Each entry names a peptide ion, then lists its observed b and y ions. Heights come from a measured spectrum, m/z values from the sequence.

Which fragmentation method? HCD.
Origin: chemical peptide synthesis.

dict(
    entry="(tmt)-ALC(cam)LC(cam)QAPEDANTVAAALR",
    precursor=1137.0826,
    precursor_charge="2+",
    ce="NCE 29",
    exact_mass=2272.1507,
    peak_mz=np.array([1227.633, 1046.532, 886.510, 975.495, 1298.670, 574.322, 1387.655, 301.207, 414.291, 687.406, 847.437, 1586.759, 175.119, 1426.729, 501.314, 1001.537, 1859.874, 1699.843, 430.277, 359.240, 1272.628, 1972.958, 600.383, 701.430, 1458.692, 1772.851, 1843.888, 288.203, 815.473, 1130.580, 1572.735, 1673.782, 1914.925, 1985.962]),
    rel=np.array([1000, 900, 690, 500, 390, 360, 350, 330, 330, 330, 250, 250, 190, 160, 150, 130, 130, 120, 90, 80, 80, 70, 50, 50, 50, 50, 50, 40, 40, 40, 40, 20, 20, 20]),
    ion=["y12", "b7", "y9", "b6", "y13", "b3", "b10", "b1", "b2", "b4", "b5", "y15", "y1", "y14", "y5", "y10", "y17", "y16", "y4", "y3", "b9", "y18", "y6", "y7", "b11", "b14", "b15", "y2", "y8", "y11", "b12", "b13", "b16", "b17"]
)

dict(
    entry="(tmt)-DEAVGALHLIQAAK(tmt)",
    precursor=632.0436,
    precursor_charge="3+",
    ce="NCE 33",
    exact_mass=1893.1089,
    peak_mz=np.array([511.777, 568.319, 885.488, 646.409, 759.493, 376.276, 518.350, 772.404, 447.313, 624.861, 872.577, 688.890, 505.321, 724.409, 701.367, 644.345, 1022.547, 1009.636]),
    rel=np.array([1000, 600, 550, 480, 450, 320, 300, 260, 240, 210, 200, 160, 100, 70, 50, 40, 30, 20]),
    ion=["b8++", "b9++", "b7", "y4", "y5", "y1", "y3", "b6", "y2", "b10++", "y6", "b11++", "y7++", "b12++", "b5", "b4", "b8", "y7"]
)

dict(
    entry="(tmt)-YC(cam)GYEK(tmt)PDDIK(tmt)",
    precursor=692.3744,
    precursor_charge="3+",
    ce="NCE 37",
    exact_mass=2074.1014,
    peak_mz=np.array([489.360, 793.882, 816.466, 736.368, 604.387, 376.276, 630.328, 393.234, 902.392, 587.366, 841.945, 553.264, 773.349, 610.286, 761.930, 719.414, 651.887, 850.424, 733.419, 408.737, 678.855, 1173.724, 1259.649, 1302.767]),
    rel=np.array([1000, 750, 700, 550, 530, 460, 390, 330, 310, 270, 240, 170, 160, 120, 120, 80, 70, 60, 40, 20, 20, 20, 20, 10]),
    ion=["y2", "b9++", "y5", "b8++", "y3", "y1", "b6++", "b1", "b5", "y6++", "y10++", "b2", "b4", "b3", "y9++", "y4", "y7++", "b10++", "y8++", "y5++", "b7++", "y6", "b6", "y7"]
)

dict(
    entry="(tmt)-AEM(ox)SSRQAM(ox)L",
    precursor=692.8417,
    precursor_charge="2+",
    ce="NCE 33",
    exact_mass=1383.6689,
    peak_mz=np.array([627.294, 301.207, 430.250, 454.229]),
    rel=np.array([1000, 500, 500, 500]),
    ion=["b9++", "b1", "b2", "b6++"]
)

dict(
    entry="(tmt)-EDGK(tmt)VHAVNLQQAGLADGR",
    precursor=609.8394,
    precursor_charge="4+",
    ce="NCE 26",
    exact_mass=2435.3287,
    peak_mz=np.array([593.337, 550.651, 588.310, 470.270, 659.347, 507.965, 617.016, 787.406, 704.901, 761.443, 232.140, 418.204, 825.472, 647.880, 399.233, 636.023, 432.255, 598.345, 562.827, 375.554, 915.464, 531.289, 347.167, 494.297, 394.206, 458.236, 474.240, 735.739, 889.502, 330.177, 514.778, 673.718, 1142.591, 266.148, 697.397, 953.545]),
    rel=np.array([1000, 911, 880, 642, 597, 567, 522, 478, 299, 269, 254, 239, 239, 209, 194, 194, 179, 149, 134, 119, 119, 90, 75, 75, 60, 45, 45, 45, 45, 30, 30, 30, 30, 15, 15, 15]),
    ion=["b12+++", "b11+++", "y6", "b9+++", "y7", "b10+++", "b13+++", "y8", "b9++", "b10++", "y2", "y4", "b11++", "b8++", "b7+++", "b14+++", "b8+++", "b7++", "b6++", "b6+++", "y9", "y5", "y3", "b5++", "y8++", "y9++", "b2", "b17+++", "b12++", "y7++", "y10++", "b15+++", "y11", "y5++", "b16+++", "y16++"]
)

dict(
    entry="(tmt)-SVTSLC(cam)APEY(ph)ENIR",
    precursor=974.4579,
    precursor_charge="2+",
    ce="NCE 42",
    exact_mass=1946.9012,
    peak_mz=np.array([317.202, 175.119, 604.350, 416.271, 517.318, 877.465, 402.246, 717.434, 288.203, 948.502, 1000.414, 774.318, 1071.451, 531.289, 1174.598, 1231.481, 1344.565, 1532.645]),
    rel=np.array([1000, 680, 520, 480, 390, 380, 320, 280, 250, 200, 190, 110, 90, 70, 30, 30, 30, 20]),
    ion=["b1", "y1", "b4", "b2", "b3", "b6", "y3", "b5", "y2", "b7", "y7", "y5", "y8", "y4", "b9", "y9", "y10", "y12"]
)

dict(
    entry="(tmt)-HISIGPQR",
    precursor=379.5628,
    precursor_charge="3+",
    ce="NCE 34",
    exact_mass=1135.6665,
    peak_mz=np.array([175.119, 457.252, 369.229, 284.176, 400.230, 570.336, 657.368, 303.178, 340.718, 770.452, 200.619, 417.755, 737.451, 229.130, 367.229, 481.785]),
    rel=np.array([1000, 440, 290, 270, 250, 210, 70, 60, 40, 40, 20, 20, 20, 10, 10, 10]),
    ion=["y1", "y4", "b5++", "b3++", "y3", "y5", "y6", "y2", "b4++", "y7", "y3++", "b6++", "b5", "y4++", "b1", "b7++"]
)

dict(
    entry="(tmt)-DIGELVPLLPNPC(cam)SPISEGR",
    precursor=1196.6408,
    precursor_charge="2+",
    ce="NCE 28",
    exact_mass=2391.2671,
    peak_mz=np.array([856.498, 1536.784, 1213.563, 1179.719, 757.429, 644.345, 1066.635, 1002.467, 345.197, 458.281, 1326.647, 232.140, 658.352, 1390.814, 1635.852, 515.303, 448.215, 745.384, 768.896, 953.551, 1439.731, 1748.936]),
    rel=np.array([1000, 500, 410, 280, 260, 110, 110, 90, 70, 70, 60, 40, 40, 40, 40, 30, 20, 20, 20, 20, 10, 10]),
    ion=["b6", "y14", "y11", "b9", "b5", "b4", "b8", "y9", "b1", "b2", "y12", "y2", "y6", "b11", "y15", "b3", "y4", "y7", "y14++", "b7", "y13", "y16"]
)

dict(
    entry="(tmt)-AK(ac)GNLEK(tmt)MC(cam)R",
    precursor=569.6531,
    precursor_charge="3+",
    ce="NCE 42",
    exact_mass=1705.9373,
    peak_mz=np.array([175.119, 642.377, 621.385, 471.313, 412.228, 301.207, 703.876, 884.504, 528.334, 755.461, 618.823, 466.190, 335.150, 1236.639, 321.692, 378.234, 686.905, 823.448, 952.491, 533.291, 236.160, 476.749]),
    rel=np.array([1000, 820, 610, 520, 410, 400, 360, 300, 270, 230, 180, 170, 150, 150, 100, 100, 100, 100, 80, 70, 60, 50]),
    ion=["y1", "b4", "b7++", "b2", "y4++", "b1", "y9++", "b6", "b3", "b5", "y8++", "y3", "y2", "y8", "b4++", "b5++", "b8++", "y4", "y5", "y6++", "b2++", "y5++"]
)

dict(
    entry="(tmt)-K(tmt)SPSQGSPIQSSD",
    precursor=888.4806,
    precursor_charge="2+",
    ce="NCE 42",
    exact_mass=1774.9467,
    peak_mz=np.array([565.832, 522.316, 587.428, 674.460, 221.077, 1130.657, 614.359, 670.901, 986.604, 1043.625, 858.545, 134.045, 436.167, 734.930, 308.109, 646.304, 1227.710, 1340.794]),
    rel=np.array([1000, 580, 380, 210, 140, 140, 130, 100, 100, 90, 50, 40, 40, 40, 30, 20, 10, 10]),
    ion=["b7++", "b6++", "b1", "b2", "y2", "b7", "b8++", "b9++", "b5", "b6", "b4", "y1", "y4", "b10++", "y3", "y6", "b8", "b9"]
)

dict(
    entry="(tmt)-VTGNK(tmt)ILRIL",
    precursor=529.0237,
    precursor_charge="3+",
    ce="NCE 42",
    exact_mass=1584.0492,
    peak_mz=np.array([479.808, 536.350, 592.892, 628.916, 329.239, 487.308, 514.371, 578.392, 430.286, 245.186, 401.287, 132.102, 1256.825, 627.455, 549.882, 1155.777, 492.860]),
    rel=np.array([1000, 564, 346, 333, 269, 141, 141, 115, 103, 77, 77, 64, 64, 51, 26, 26, 13]),
    ion=["b5++", "b6++", "b7++", "y9++", "b1", "b3", "y4", "y8++", "b2", "y2", "y3", "y1", "y9", "y5", "y7++", "y8", "y6++"]
)

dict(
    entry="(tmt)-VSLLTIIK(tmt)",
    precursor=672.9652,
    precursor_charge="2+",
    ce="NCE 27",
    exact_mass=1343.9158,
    peak_mz=np.array([329.239, 376.276, 489.360, 703.492, 642.439, 529.355, 1016.692, 856.570, 602.444, 816.576, 743.486, 416.271, 969.655, 929.660]),
    rel=np.array([1000, 960, 880, 770, 720, 550, 530, 460, 420, 420, 370, 260, 260, 90]),
    ion=["b1", "y1", "y2", "y4", "b4", "b3", "y7", "b6", "y3", "y5", "b5", "b2", "b7", "y6"]
)

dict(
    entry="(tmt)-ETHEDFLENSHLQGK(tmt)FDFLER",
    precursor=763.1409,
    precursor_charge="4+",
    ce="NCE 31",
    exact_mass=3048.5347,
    peak_mz=np.array([421.198, 494.732, 741.419, 975.008, 910.486, 684.877, 809.949, 841.389, 564.314, 175.119, 615.796, 1031.550, 853.465, 551.274, 620.848, 959.148, 829.417, 363.685, 672.817, 540.302, 784.863, 607.327, 716.333, 1105.084, 569.312, 597.319, 988.457, 1162.597, 299.163, 1230.584, 688.035, 726.362, 737.058, 1101.541, 359.213, 650.341, 905.434, 679.341, 878.439, 1227.119, 1368.747, 460.260, 592.337, 818.415, 826.409, 1344.627, 1431.659, 897.784, 775.401, 304.162]),
    rel=np.array([1000, 880, 700, 630, 590, 460, 380, 380, 360, 330, 330, 310, 290, 280, 230, 220, 200, 180, 180, 170, 160, 150, 150, 150, 130, 130, 130, 130, 120, 110, 90, 90, 90, 90, 80, 80, 70, 60, 60, 60, 60, 50, 50, 50, 50, 50, 50, 40, 30, 20]),
    ion=["b5++", "b6++", "y10++", "y14++", "y13++", "y9++", "y11++", "b5", "y4", "y1", "b8++", "y15++", "y12++", "b7++", "y8++", "b20+++", "b17+++", "b4++", "b9++", "y11+++", "b11++", "y13+++", "b10++", "y16++", "y12+++", "b3", "b6", "y17++", "b3++", "b8", "y15+++", "b4", "y16+++", "b7", "b1", "y14+++", "b13++", "y5", "b18+++", "y18++", "y9", "b2", "y7++", "y18+++", "y6", "b9", "b10", "y20+++", "y17+++", "y2"]
)